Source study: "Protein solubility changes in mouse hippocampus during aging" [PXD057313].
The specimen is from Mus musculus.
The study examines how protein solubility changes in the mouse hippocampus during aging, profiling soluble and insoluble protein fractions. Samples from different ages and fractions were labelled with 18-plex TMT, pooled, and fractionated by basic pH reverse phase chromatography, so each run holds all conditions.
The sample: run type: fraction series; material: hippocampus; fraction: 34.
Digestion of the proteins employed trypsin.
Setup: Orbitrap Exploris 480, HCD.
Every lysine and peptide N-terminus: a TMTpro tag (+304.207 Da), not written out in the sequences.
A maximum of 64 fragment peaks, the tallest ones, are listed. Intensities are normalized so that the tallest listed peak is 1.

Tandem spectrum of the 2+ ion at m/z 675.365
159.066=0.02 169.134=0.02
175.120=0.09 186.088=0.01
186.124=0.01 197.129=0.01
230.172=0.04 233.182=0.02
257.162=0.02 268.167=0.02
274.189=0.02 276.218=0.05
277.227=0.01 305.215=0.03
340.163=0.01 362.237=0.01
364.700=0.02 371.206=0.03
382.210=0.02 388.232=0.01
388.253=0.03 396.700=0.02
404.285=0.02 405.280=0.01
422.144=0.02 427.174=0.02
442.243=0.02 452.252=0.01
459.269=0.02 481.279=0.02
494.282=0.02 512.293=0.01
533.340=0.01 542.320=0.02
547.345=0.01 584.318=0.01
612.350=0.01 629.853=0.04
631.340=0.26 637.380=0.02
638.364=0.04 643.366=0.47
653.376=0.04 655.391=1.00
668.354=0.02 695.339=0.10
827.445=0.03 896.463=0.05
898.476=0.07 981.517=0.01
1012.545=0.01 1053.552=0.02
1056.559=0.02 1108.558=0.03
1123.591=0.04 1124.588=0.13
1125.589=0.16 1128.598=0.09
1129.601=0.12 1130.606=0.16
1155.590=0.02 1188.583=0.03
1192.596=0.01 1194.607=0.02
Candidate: M(ox)AGDPVANVR, probability 0.99
Elemental formula: C50[13C]7H97N15[15N]2O18S
Calculated mass: 1348.7094 Da
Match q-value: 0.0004
Protein: Serine/threonine-protein phosphatase 2A 65 kDa regulatory subunit A alpha isoform (Ppp2r1a, Q76MZ3)
Location: 528-537
Order not shown by the fragments: G3-D4, P5-V6
Ions assigned: 175.12 (y1), 257.16 (y2-NH3), 268.17 (int PVA), 274.19 (y2), 305.22 (intact tag), 371.21 (y3-NH3), 382.21 (int PVAN), 388.23 (y3), 442.24 (y4-NH3), 452.25 (b1), 459.27 (y4), 481.28 (int PVANV), 631.34 (b4-CH4SO), 638.36 (y6-NH3), 643.37 (p-CH4SO²⁺), 655.39 (y6), 695.34 (b4), 827.45 (y8), 898.48 (y9), 1012.55 (b8-CH4SO)